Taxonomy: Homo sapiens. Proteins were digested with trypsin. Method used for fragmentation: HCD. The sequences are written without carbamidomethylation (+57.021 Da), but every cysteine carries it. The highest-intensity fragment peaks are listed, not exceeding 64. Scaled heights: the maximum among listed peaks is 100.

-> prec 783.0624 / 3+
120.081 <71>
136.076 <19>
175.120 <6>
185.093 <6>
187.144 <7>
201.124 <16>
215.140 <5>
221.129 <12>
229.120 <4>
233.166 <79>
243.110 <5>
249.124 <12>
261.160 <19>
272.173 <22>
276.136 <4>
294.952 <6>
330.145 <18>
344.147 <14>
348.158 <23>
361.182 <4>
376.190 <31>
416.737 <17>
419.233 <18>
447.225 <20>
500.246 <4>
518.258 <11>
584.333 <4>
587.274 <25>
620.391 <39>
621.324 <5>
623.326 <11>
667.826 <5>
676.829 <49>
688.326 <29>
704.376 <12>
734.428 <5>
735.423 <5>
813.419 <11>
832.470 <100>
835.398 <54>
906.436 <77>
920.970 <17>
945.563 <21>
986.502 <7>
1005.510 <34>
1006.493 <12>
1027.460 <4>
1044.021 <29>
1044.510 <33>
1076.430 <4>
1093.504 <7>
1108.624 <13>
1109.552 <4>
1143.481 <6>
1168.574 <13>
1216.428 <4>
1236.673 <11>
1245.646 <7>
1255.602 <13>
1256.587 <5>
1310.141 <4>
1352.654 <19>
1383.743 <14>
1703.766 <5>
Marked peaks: y5 620.391, y6 735.423, y7 832.470, y7²⁺ 416.737, y8 945.563, y9 1108.624, y10 1236.673, y11 1383.743, y13²⁺ 813.419, y15²⁺ 920.970, y16²⁺ 986.502, y17²⁺ 1044.021, b2 261.160, b3 376.190, a2 233.166, int. LD-CO 201.124, int. LD 229.120, int. QN 243.110, int. QF 276.136, Imm-F 120.081, Imm-Y 136.076
Plausible peptides:
#1 FLDMSQNQFQYLPDGFLRK - 99%
Calculated monoisotopic mass: 2346.1467 Da
Matched intensity: 46%
Bonds covered: 11 of 18
Source protein: Transforming growth factor beta activator LRRC33 (NRROS, Q86YC3)
Precursor neutral mass: 2346.165 Da
Stretches of unproven order: F1-L2, S5-Q6, N7-Q8, G15-K19